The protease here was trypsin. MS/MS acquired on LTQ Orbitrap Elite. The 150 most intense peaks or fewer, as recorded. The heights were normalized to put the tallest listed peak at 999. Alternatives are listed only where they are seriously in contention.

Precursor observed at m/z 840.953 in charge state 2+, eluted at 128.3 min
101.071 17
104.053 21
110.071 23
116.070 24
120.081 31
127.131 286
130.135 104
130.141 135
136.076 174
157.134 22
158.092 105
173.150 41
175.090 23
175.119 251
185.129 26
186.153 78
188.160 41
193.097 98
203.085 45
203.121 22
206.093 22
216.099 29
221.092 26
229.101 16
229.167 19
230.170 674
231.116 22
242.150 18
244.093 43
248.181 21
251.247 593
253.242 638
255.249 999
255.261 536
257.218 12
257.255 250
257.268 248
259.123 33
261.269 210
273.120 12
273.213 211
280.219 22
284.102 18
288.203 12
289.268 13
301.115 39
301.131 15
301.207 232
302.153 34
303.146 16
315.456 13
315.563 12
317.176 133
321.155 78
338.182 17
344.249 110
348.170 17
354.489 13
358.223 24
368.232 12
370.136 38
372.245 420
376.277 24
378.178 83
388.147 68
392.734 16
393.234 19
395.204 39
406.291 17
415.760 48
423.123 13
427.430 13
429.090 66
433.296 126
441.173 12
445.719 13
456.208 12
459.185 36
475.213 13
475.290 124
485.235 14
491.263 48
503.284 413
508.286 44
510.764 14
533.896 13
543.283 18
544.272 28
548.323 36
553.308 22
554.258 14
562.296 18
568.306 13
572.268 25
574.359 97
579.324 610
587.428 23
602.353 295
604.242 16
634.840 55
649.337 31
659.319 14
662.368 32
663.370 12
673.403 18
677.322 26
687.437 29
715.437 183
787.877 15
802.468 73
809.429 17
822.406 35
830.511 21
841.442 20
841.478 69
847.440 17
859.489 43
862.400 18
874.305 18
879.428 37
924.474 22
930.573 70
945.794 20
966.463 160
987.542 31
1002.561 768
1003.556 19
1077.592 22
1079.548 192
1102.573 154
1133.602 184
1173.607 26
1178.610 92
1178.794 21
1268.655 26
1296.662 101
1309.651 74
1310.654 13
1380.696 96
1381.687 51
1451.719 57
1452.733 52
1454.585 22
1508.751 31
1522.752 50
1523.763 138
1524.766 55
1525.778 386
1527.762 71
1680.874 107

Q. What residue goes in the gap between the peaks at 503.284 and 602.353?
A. The observed gap, 99.069, agrees with the residue mass of valine (V), 99.068.

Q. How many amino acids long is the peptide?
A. Its length is 15 residues.

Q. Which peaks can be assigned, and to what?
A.
* 104.053 = immonium M
* 127.131 = reporter
* 130.135 = reporter
* 130.141 = reporter
* 136.076 = immonium Y
* 158.092 = y(1)-NH3
* 175.119 = y(1)
* 216.099 = SGA internal
* 230.170 = whole tag
* 242.150 = ALG internal
* 244.093 = AGD internal
* 273.120 = SGAG internal
* 273.213 = a(1)
* 301.115 = GAGD internal
* 301.207 = b(1)
* 302.153 = AMV internal
* 321.155 = y(2)-NH3
* 338.182 = y(2)
* 344.249 = a(2)
* 372.245 = b(2)
* 378.178 = y(3)-NH3
* 395.204 = y(3)
* 475.290 = a(3)
* 491.263 = y(4)-NH3
* 503.284 = b(3)
* 508.286 = y(4)
* 562.296 = y(5)-NH3
* 574.359 = a(4)
* 579.324 = y(5)
* 602.353 = b(4)
* 677.322 = y(6)-NH3
* 687.437 = a(5)
* 715.437 = b(5)
* 802.468 = b(6)
* 822.406 = y(8)
* 859.489 = b(7)
* 862.400 = y(9)-NH3
* 879.428 = y(9)
* 966.463 = y(10)
* 987.542 = b(9)
* 1079.548 = y(11)
* 1102.573 = b(10)
* 1173.607 = b(11)
* 1178.610 = y(12)
* 1309.651 = y(13)
* 1310.654 = y(13) isotope
* 1380.696 = y(14)

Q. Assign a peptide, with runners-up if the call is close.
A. [+229.1629]-AAMVLSGAGDALGYR [0.99]

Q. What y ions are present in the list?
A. y1, y2, y3, y4, y5, y8, y9, y10, y11, y12, y13 and y14.

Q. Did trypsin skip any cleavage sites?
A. There are none.

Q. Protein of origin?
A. ADP-ribosylarginine hydrolase (A0A3Q2D4C3), residues 15 to 29; number of other genes with the same peptide: 1.